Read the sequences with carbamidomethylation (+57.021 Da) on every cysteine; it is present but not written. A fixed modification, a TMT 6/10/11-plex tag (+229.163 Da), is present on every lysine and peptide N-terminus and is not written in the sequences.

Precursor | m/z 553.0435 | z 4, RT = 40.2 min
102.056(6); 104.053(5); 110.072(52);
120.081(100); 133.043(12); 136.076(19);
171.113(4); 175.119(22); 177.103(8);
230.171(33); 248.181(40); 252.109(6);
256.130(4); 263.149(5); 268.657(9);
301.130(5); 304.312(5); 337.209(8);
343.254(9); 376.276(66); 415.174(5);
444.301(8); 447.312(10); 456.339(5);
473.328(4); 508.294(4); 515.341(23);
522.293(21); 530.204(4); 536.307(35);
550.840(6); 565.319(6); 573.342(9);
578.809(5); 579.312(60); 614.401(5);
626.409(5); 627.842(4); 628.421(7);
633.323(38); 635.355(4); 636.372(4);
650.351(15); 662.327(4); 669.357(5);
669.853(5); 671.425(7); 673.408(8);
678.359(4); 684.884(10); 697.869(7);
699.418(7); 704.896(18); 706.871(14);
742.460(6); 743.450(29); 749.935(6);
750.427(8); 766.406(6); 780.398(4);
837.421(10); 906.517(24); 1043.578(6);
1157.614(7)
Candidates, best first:
- LTALDYHNPTGFNCK [99%]
Formula: C93[13C]8H155N23[15N]2O28S | Calculated mass: 2208.1403 Da | Intensity explained: 72% | Residues whose order the peaks leave open: none
Peak labels: 110.072 H immonium | 120.081 F immonium | 133.043 C(cam) immonium | 136.076 Y immonium | 230.171 whole tag | 252.109 int. HN | 256.130 int. PTG | 268.657 y_2 2+ | 301.130 int. YH | 343.254 b_1 | 376.276 y_1 | 415.174 int. YHN | 444.301 b_2 | 515.341 b_3 | 522.293 b_7 2+ | 536.307 y_2 | 579.312 b_8 2+ | 627.842 b_9 2+ | 628.421 b_4 | 633.323 y_3-NH3 | 650.351 y_3 | 669.357 b_10-H2O 2+ | 669.853 b_10-NH3 2+ | 678.359 b_10 2+ | 697.869 b_11-H2O 2+ | 706.871 b_11 2+ | 743.450 b_5 | 780.398 b_12 2+ | 837.421 b_13 2+ | 906.517 b_6 | 1043.578 b_7 | 1157.614 b_8

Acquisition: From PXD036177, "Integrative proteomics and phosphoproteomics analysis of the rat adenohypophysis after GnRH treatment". In terms of species, the sample is from Rattus norvegicus. Sample details: material: adenohypophysis; multiplexed conditions: negative control and GnRH (gonadorelin) treated. Proteolysis: trypsin. The mass spectrometer used was Q Exactive HF, with HCD as the fragmentation method.